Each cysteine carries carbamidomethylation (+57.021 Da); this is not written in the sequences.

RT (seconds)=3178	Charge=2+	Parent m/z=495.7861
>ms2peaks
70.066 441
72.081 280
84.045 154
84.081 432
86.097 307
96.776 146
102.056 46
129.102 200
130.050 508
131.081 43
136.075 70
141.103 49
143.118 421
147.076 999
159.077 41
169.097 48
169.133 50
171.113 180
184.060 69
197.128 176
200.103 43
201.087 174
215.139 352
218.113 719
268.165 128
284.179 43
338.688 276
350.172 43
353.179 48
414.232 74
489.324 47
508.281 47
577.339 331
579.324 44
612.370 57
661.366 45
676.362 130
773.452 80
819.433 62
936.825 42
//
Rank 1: KVSVYPVAQ (0.98)
Mods: none
Elemental formula: C46H75N11O13
Explained intensity: 73%
Cleavages seen: 4 of 8
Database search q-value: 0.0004
Organism: Bacillus subtilis
Neutral mass: 989.558 Da
Order taken from the database: K1-S3, V4-Y5, P6-V7
Fragment ions: {"y1": 147.076, "y2": 218.113, "y4": 414.232, "y6": 676.362, "b5": 577.339, "b7": 773.452, "y1-NH3": 130.050, "y2-H2O": 200.103, "y2-NH3": 201.087, "int. VA-CO": 143.118, "int. PV-CO": 169.133, "int. VA": 171.113, "int. PV": 197.128, "int. PVA": 268.165, "int. SVY": 350.172, "imm(P)": 70.066, "imm(V)": 72.081, "imm(Q-NH3)": 84.045, "imm(K-NH3)": 84.081, "imm(Y)": 136.075}

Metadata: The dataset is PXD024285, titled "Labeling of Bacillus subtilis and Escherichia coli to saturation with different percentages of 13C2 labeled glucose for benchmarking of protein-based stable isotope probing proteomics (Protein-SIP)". Species in the dataset: Escherichia coli and Bacillus subtilis subsp. subtilis 6051-HGW. Sample details: strain: ATCC 6051; material: cells; medium: Bacillus minimal medium with glucose; treatment: glucose-2-13C labeling; dose: 0% 13C2 glucose (natural abundance). Proteolysis was carried out with trypsin. Instrument and fragmentation method: Q Exactive Plus, HCD.